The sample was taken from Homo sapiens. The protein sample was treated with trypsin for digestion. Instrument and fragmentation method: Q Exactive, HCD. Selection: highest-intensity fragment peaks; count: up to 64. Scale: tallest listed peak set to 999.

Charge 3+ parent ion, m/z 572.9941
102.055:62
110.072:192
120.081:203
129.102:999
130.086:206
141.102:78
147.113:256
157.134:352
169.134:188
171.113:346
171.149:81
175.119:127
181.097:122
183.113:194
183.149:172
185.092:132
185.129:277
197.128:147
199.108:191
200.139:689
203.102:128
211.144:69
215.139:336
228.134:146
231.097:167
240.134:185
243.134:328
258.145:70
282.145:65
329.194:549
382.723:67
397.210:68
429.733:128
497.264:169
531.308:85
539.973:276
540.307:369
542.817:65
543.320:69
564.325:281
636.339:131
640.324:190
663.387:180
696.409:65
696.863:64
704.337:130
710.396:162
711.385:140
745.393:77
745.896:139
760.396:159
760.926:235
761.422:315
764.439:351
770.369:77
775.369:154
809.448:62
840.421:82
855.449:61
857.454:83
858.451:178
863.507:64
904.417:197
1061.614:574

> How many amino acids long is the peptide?
It contains 15 residues.

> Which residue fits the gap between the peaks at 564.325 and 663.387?
Taking the difference yields 99.062, in agreement with valine (V), residue mass 99.068.

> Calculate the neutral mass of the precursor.
Computed: 1715.960 Da. Method: (m/z − 1.00728) × 3.

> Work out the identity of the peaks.
- 147.113: y1
- 564.325: y4
- 663.387: y5
- 764.439: y6
- 382.723: y6++
- 863.507: y7
- 1061.614: y9
- 531.308: y9++
- 710.396: y12++
- 760.926: y13++
- 809.448: y14++
- 539.973: y14+++
- 197.128: b2
- 129.102: y1-H2O
- 130.086: y1-NH3
- 169.134: a2
- 102.055: imm. E
- 120.081: imm. F
- 540.307: y14+++ M+1
- 761.422: y13++ M+1

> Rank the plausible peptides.
VPTTEKPTVTVNFRK
Posterior probability: 99%
Competing matches: none found